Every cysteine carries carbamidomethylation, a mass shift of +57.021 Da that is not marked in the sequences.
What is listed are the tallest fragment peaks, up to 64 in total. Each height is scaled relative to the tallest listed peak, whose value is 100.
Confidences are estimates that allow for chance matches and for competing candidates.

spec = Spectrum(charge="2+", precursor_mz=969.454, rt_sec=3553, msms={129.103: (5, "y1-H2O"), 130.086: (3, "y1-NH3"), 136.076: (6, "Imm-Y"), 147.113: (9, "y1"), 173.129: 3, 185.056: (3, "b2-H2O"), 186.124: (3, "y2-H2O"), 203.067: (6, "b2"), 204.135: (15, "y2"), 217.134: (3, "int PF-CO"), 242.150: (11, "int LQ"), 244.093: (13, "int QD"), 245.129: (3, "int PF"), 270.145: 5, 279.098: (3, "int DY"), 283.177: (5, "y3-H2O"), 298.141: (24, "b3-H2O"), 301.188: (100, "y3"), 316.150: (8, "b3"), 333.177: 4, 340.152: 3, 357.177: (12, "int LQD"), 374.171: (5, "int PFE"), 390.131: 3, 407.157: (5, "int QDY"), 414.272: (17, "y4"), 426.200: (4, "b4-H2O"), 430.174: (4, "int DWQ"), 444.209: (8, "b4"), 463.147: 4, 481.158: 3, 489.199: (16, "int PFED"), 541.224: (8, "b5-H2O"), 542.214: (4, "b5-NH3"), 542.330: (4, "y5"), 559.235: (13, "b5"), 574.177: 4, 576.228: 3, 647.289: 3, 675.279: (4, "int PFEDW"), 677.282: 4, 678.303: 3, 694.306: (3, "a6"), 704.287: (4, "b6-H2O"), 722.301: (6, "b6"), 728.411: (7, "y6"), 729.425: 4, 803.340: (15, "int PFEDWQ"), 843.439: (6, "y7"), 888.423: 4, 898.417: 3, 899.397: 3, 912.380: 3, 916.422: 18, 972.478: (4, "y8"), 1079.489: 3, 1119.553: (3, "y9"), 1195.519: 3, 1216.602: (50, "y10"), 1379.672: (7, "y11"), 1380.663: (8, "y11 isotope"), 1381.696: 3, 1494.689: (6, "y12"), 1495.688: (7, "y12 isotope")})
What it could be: {"DSLQDYPFEDWQLPGK": 0.99}
Modifications: none
Bond coverage: 14 of 15
From protein: Connector enhancer of kinase suppressor of ras 1 (CNKSR1, Q969H4)
Precursor neutral mass: 1936.893 Da
Residues the ladder does not order: D1-S2

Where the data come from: The biological source of the sample is Homo sapiens. Fragmented using HCD.